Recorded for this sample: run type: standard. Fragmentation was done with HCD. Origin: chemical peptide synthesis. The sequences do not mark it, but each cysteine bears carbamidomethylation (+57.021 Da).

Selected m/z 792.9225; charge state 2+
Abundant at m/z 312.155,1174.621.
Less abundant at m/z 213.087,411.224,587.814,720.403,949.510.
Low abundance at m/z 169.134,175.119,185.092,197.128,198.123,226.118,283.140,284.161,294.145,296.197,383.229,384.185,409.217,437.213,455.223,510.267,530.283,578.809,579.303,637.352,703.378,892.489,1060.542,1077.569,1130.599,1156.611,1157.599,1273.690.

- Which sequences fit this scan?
  DPVVPQGTAPLTFSR
Estimated probability: 0.99
Not ruled out: none

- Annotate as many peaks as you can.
  169.134  internal PV-CO
175.119  y1
185.092  a2
197.128  internal PV
198.123  internal PQ-CO
213.087  b2
226.118  internal PQ
283.140  internal PQG
284.161  a3
294.145  b3-H2O
296.197  internal PVV
312.155  b3
383.229  a4
384.185  internal PQGT
409.217  y3
411.224  b4
455.223  internal PQGTA
510.267  y4
530.283  y10-H2O^2
578.809  y11-H2O^2
579.303  y11-NH3^2
587.814  y11^2
637.352  y12^2
703.378  y6-NH3
720.403  y6
892.489  y8
949.510  y9
1060.542  y10-NH3
1077.569  y10
1156.611  y11-H2O
1157.599  y11-NH3
1174.621  y11
1273.690  y12

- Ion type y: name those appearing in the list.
  y1, y3, y4, y6, y8, y9, y10, y11 and y12.

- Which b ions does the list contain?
  b2, b3 and b4.